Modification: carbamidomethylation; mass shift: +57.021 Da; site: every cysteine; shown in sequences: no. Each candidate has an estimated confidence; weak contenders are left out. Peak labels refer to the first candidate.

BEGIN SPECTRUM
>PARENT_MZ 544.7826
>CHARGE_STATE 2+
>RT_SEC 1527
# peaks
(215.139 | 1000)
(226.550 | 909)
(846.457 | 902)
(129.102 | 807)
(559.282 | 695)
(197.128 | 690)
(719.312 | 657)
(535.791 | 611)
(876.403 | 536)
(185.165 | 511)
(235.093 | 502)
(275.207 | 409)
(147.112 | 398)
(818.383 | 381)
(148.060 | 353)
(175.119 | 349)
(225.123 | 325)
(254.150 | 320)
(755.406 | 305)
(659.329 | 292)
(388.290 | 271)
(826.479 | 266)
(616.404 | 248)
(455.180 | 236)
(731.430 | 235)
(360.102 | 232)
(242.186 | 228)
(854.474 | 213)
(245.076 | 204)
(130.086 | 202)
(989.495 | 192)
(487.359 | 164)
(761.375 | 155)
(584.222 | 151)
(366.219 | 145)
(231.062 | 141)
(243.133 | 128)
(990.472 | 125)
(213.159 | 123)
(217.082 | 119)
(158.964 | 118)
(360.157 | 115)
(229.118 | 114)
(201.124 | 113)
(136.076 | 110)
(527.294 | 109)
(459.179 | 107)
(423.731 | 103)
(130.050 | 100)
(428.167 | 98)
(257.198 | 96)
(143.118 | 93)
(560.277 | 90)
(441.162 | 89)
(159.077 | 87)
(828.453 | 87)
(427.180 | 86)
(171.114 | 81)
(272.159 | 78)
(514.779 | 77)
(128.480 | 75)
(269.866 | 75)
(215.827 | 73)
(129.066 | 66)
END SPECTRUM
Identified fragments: y1 +E at 148.060; y2 +S at 235.093; y7 at 761.375; y8 +D at 876.403; y9 +L at 989.495; b2 +VL at 213.159; b7 at 755.406; b8 +V at 854.474; y1-H2O at 130.050; y2-H2O at 217.082; a2 at 185.165; a8 at 826.479
Rank 1: VLDERAAVSE, probability 99%
Modifications: none; Theoretical neutral mass: 1087.5510 Da; Precursor error: -0.3 ppm; Share of listed intensity explained: 20%; Cleavages seen: 6 of 9; Protein: glutathione transferase (FOMPIDRAFT_145952, S8EYW8); Residues: 214-223; Neutral mass: 1087.551 Da; Residues the ladder does not order: E4-A7
Probable co-eluting peptide: ASLVCPTADR (2+), giving b2 at 159.077; y1 at 175.119; b3 at 272.159; y5 at 559.282; y6 at 719.312; y7 at 818.383

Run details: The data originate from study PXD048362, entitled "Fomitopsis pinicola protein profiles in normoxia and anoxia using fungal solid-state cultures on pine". Sampled organism(s): Fomitopsis pinicola. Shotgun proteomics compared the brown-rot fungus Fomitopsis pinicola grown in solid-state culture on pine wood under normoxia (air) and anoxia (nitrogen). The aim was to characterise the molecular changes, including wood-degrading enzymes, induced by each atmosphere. The digestion used trypsin. The data come from Orbitrap Exploris 480.